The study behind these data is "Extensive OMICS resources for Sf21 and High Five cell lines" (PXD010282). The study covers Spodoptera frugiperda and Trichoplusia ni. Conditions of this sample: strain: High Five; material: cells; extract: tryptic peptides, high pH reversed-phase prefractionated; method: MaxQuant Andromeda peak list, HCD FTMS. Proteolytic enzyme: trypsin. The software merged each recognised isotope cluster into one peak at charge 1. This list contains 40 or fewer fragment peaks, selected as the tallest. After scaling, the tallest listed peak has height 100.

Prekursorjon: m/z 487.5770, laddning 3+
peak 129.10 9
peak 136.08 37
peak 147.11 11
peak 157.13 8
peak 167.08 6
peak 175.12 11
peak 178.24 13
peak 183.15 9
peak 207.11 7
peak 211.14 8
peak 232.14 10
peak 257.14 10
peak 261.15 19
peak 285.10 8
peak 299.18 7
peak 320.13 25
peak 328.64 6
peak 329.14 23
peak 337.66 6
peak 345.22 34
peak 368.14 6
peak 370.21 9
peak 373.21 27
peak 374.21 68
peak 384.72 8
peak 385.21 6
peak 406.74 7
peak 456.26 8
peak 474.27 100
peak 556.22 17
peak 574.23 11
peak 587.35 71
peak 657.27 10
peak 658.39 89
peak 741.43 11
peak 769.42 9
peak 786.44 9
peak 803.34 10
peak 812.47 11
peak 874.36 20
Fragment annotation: 175.12 is y1 +R; 232.14 is y2 +G; 345.22 is y3 +I; 474.27 is y4 +E; 587.35 is y5 +I; 658.39 is y6 +A; 786.44 is y7 +Q; 285.10 is b2 +M[Oxidation]H; 574.23 is b5 +STT; 803.34 is b7 +TQ; 874.36 is b8 +A; 456.26 is y4-H2O; 769.42 is y7-NH3; 384.72 is y7-H2O 2+; 385.21 is y7-NH3 2+; 556.22 is b5-H2O; 657.27 is b6-H2O; 329.14 is b6-H2O 2+
Plausible peptides:
  M[Oxidation]HSTTTQAIEIGR [high]
Modified residues: oxidation on M1; Chemical formula: C59H101N19O22S; Theoretical neutral mass: 1459.7089 Da; Precursor mass error: +0.2 ppm; Backbone bonds with an ion: 9 of 12; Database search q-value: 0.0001; Protein's organism: Trichoplusia ni; Precursor neutral mass: 1459.709 Da; Order not fixed by the main ion series: M1-H2, S3-T5